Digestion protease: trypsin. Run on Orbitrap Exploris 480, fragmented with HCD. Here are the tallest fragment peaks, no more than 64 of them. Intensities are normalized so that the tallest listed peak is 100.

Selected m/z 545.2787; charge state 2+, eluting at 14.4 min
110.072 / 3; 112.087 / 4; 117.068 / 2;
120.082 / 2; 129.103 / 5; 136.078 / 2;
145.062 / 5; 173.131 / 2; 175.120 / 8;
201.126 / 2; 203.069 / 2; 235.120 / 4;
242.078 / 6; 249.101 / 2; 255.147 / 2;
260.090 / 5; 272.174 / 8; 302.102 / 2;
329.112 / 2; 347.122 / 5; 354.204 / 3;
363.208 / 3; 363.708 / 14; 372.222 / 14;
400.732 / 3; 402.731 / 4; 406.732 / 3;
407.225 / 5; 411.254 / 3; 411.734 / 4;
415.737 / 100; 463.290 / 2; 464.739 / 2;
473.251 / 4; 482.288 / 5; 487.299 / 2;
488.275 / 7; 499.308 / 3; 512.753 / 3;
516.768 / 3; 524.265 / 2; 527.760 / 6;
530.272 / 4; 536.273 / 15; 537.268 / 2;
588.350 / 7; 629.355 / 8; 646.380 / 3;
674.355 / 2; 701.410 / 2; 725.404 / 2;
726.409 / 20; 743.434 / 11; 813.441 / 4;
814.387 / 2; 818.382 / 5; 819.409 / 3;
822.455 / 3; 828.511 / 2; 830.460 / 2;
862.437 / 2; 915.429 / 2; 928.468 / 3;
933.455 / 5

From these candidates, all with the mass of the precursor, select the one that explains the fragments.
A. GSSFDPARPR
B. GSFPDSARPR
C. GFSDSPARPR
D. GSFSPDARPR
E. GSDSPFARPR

Candidate E: GSDSPFARPR. Ion matches (b and y): 8 for A, 8 for B, 6 for C, 8 for D and 15 for E.

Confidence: confident
Ions assigned:
m/z 175.12: y1
m/z 272.17: y2
m/z 499.31: y4
m/z 646.38: y5
m/z 743.43: y6
m/z 372.22: y6++
m/z 830.46: y7
m/z 415.74: y7++
m/z 473.25: y8++
m/z 516.77: y9++
m/z 145.06: b2
m/z 260.09: b3
m/z 347.12: b4
m/z 818.38: b8
m/z 915.43: b9
m/z 255.15: y2-NH3
m/z 411.25: y3-NH3
m/z 482.29: y4-NH3
m/z 629.36: y5-NH3
m/z 726.41: y6-NH3
m/z 363.71: y6-NH3++
m/z 813.44: y7-NH3
m/z 406.73: y7-H2O++
m/z 407.23: y7-NH3++
m/z 928.47: y8-NH3
m/z 464.74: y8-NH3++
m/z 242.08: b3-H2O
m/z 329.11: b4-H2O
m/z 117.07: a2
m/z 536.27: prec-H2O++
m/z 203.07: int. SD
m/z 112.09: immonium R-NH3
m/z 120.08: immonium F